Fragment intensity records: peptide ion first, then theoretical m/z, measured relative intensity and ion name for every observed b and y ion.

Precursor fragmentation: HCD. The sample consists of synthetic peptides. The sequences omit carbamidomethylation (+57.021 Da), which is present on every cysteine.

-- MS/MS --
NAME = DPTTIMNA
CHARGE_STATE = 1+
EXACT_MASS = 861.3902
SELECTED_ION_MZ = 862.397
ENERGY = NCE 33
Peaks
204.098[39] y2
213.087[43] b2
314.135[52] b3
335.138[30] y3
415.182[100] b4
528.266[70] b5
659.307[30] b6
747.371[9] y7

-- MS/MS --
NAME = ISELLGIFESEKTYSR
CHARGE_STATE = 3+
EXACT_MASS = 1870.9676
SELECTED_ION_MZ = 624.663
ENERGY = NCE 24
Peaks
201.123[23] b2
330.166[20] b3
435.719[2] y7++
443.250[19] b4
500.241[1] y8++
526.262[3] y4
556.334[7] b5
573.775[14] y9++
613.356[2] b6
630.317[8] y10++
654.357[2] y5
658.828[100] y11++
715.370[65] y12++
771.912[35] y13++
783.400[1] y6
836.433[65] y14++
870.432[4] y7
879.949[87] y15++
999.474[3] y8
1146.543[5] y9
1316.648[2] y11

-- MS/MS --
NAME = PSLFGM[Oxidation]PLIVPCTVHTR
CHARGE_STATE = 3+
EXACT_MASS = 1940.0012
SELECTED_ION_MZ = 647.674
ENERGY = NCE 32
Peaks
175.119[4] y1
185.092[5] b2
276.167[3] y2
298.176[4] b3
387.190[3] y6++
413.226[5] y3
435.716[41] y7++
445.245[3] b4
485.250[5] y8++
502.266[3] b5
512.294[4] y4
613.342[11] y5
646.861[3] y11++
649.301[40] b6
746.354[2] b7
773.372[12] y6
859.438[19] b8
870.425[100] y7
922.482[2] y16++
969.493[19] y8
972.522[12] b9
1071.591[4] b10
1082.578[10] y9
1292.714[3] y11

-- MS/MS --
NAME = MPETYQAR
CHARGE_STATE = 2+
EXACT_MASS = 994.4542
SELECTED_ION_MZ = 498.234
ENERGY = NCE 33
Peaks
175.119[9] y1
229.101[6] b2
246.156[7] y2
358.143[7] b3
374.215[9] y3
432.714[78] y7++
537.278[25] y4
638.326[93] y5
767.368[86] y6
864.421[100] y7

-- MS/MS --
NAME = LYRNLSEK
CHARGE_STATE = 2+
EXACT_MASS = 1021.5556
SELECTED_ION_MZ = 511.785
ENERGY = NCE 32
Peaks
147.113[86] y1
276.155[19] y2
277.155[6] b2
363.187[22] y3
374.211[6] b6++
433.256[11] b3
455.243[14] y7++
476.271[3] y4
547.299[19] b4
590.314[6] y5
660.383[28] b5
746.416[14] y6
747.415[56] b6
876.457[100] b7
909.479[14] y7

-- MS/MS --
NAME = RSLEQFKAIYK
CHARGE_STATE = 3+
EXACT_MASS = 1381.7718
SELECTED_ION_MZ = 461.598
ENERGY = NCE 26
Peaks
147.113[86] y1
310.176[45] y2
311.700[19] y5++
357.224[40] b3
423.260[14] y3
445.248[12] b7++
480.767[67] b8++
486.267[88] b4
494.297[76] y4
537.309[95] b9++
614.326[100] b5
618.840[31] b10++
622.392[50] y5
761.394[98] b6
769.461[40] y6
889.489[12] b7
897.519[12] y7

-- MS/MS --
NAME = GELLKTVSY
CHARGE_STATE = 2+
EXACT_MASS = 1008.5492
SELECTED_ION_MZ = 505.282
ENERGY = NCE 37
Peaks
182.081[100] y1
187.071[71] b2
269.113[63] y2
300.155[50] b3
368.182[2] y3
371.229[3] b7++
413.239[8] b4
469.229[3] y4
541.334[2] b5
597.324[41] y5
642.382[17] b6
710.408[24] y6
741.451[3] b7
823.492[5] y7
828.483[3] b8

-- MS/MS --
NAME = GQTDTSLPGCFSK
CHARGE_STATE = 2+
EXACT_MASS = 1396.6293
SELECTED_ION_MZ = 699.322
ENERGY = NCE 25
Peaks
147.113[1] y1
186.087[23] b2
234.145[3] y2
287.135[8] b3
381.213[3] y3
402.162[3] b4
503.210[5] b5
541.244[1] y4
590.242[3] b6
598.265[5] y5
606.782[2] y11++
670.811[2] y12++
695.318[100] y6
703.326[10] b7
808.402[14] y7
895.434[21] y8
996.482[15] y9
1111.509[19] y10
1212.557[32] y11

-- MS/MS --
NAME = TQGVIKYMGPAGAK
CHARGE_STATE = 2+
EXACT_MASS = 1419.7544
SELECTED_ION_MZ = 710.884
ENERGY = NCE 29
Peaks
147.113[46] y1
218.150[14] y2
230.114[74] b2
275.171[26] y3
287.135[69] b3
386.203[71] b4
443.261[17] y5
461.744[6] y9++
499.287[18] b5
500.283[47] y6
518.286[4] y10++
567.821[4] y11++
596.331[59] y12++
631.323[45] y7
660.361[19] y13++
790.446[12] b7
794.387[96] y8
921.486[10] b8
922.482[97] y9
978.508[3] b9
1035.566[100] y10
1134.634[9] y11
1146.598[5] b11
1191.655[88] y12

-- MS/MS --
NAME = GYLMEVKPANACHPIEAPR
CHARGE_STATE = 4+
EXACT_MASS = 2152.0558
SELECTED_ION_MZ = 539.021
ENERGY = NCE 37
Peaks
175.119[24] y1
221.092[28] b2
272.172[8] y2
334.176[12] b3
341.698[14] y6++
343.209[18] y3
411.215[4] b7++
444.887[4] y12+++
472.251[19] y4
487.586[4] y13+++
490.243[4] y8++
525.761[5] y9++
582.783[14] y10++
585.336[14] y5
607.303[7] y16+++
618.301[12] y11++
666.828[86] y12++
682.388[100] y6
730.875[11] y13++
819.447[21] y7
979.478[16] y8
1050.515[9] y9
1164.558[4] y10
1332.648[9] y12

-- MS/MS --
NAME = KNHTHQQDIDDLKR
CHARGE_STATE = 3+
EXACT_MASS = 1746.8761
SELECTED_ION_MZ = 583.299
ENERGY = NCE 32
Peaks
175.119[70] y1
243.145[22] b2
303.214[17] y2
309.659[9] b5++
323.680[13] y5++
373.688[39] b6++
416.298[39] y3
437.718[26] b7++
495.231[70] b8++
531.325[43] y4
551.773[22] b9++
565.794[17] y9++
609.286[17] b10++
618.311[39] b5
634.323[52] y10++
646.352[100] y5
666.800[26] b11++
684.847[43] y11++
753.376[74] y12++
759.436[65] y6
810.398[87] y13++
874.463[87] y7
1002.521[61] y8
1130.580[30] y9
1267.639[13] y10

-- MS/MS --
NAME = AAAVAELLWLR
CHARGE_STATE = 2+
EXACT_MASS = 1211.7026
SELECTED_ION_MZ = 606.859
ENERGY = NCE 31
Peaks
143.081[26] b2
175.119[12] y1
214.119[60] b3
288.203[8] y2
313.187[16] b4
384.224[4] b5
474.282[28] y3
513.267[3] b6
587.366[26] y4
626.351[4] b7
700.450[26] y5
739.435[1] b8
829.493[40] y6
900.530[100] y7
999.599[22] y8
1070.636[13] y9

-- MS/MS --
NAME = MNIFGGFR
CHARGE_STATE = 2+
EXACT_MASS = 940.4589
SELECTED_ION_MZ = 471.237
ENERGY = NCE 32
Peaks
175.119[13] y1
246.091[86] b2
292.153[1] y5++
322.187[2] y2
359.175[9] b3
379.209[6] y3
436.230[70] y4
583.299[100] y5
696.383[53] y6
810.426[33] y7